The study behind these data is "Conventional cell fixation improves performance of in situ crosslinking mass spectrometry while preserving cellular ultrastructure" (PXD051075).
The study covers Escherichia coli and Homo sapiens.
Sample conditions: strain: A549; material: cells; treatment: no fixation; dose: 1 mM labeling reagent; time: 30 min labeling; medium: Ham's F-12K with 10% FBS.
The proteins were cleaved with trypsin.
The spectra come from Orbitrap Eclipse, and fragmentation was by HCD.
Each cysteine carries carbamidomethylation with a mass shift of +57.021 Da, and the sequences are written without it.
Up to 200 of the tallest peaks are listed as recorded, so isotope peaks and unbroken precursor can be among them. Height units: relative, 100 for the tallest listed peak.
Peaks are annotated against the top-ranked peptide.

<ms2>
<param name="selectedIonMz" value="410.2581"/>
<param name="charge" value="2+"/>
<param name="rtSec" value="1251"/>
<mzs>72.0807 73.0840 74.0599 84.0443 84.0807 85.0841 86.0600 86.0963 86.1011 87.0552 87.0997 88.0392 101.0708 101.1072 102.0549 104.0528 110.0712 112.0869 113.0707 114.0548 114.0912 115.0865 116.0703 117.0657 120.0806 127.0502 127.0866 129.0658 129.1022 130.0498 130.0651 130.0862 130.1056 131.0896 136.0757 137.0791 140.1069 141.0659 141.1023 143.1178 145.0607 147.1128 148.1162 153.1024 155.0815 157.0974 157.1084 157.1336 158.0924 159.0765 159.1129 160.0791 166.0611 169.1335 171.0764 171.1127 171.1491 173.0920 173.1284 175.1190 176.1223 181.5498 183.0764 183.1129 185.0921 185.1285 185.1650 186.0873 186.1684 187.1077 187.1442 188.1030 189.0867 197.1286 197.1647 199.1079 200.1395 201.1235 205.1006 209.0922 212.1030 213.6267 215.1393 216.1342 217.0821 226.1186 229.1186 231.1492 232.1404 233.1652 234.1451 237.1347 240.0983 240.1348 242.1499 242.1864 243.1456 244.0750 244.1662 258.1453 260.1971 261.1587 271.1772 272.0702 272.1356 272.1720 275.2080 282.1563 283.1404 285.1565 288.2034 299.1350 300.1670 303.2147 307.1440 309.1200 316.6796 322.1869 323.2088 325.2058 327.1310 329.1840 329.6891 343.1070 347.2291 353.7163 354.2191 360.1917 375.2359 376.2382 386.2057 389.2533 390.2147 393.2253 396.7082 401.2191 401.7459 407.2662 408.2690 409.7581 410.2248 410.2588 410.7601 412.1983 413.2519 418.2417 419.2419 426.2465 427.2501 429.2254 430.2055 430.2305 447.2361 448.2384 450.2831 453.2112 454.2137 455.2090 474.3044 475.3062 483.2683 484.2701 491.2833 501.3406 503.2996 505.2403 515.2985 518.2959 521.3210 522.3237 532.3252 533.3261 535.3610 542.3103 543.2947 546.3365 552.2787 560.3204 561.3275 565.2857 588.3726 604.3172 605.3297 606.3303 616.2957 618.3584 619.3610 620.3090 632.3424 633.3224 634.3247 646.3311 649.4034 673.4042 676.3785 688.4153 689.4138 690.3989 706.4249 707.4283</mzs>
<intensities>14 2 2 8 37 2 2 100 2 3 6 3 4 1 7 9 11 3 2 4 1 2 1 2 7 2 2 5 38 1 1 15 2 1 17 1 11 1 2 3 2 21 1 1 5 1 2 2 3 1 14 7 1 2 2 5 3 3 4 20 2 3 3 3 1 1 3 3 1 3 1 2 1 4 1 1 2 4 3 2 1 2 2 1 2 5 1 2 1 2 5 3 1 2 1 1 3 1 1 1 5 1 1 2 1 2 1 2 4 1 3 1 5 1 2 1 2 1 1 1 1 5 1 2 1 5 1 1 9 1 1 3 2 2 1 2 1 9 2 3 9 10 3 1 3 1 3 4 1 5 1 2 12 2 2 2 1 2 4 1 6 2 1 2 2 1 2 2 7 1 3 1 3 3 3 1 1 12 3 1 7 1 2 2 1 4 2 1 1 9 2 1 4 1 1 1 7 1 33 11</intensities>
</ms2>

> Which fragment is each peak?
86.0963 = L/I immonium, 129.1022 = y1-H2O, 84.0807 = K-NH3 immonium, 706.4249 = y6, 147.1128 = y1, 130.0862 = y1-NH3, 447.2361 = internal GNKF, 560.3204 = b5, 707.4283 = y6 isotope, 410.2588 = precursor²⁺, 407.2662 = y3, 120.0806 = F immonium, 87.0997 = L/I immonium isotope, 353.7163 = y6²⁺, 300.1670 = internal GNK, 171.1127 = b2, 260.1971 = y2, 649.4034 = y5, 87.0552 = N immonium, 535.3610 = y4, 542.3103 = b5-H2O, 143.1178 = a2, 413.2519 = b4, 532.3252 = a5, 410.7601 = precursor²⁺ isotope, 561.3275 = b5 isotope, 543.2947 = b5-NH3, 389.2533 = y3-H2O, 390.2147 = internal NKF, 448.2384 = internal GNKF isotope, 85.0841 = K-NH3 immonium isotope, 408.2690 = y3 isotope, 503.2996 = internal NKFL, 285.1565 = b3, 242.1864 = y2-H2O, 673.4042 = b6, 148.1162 = y1 isotope, 101.1072 = K immonium, 325.2058 = y5²⁺, 131.0896 = y1-NH3 isotope, 401.7459 = precursor-NH3²⁺, 354.2191 = y6²⁺ isotope, 533.3261 = a5 isotope, 153.1024 = b2-H2O

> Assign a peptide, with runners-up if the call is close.
IGNKFLK (confidence 99%)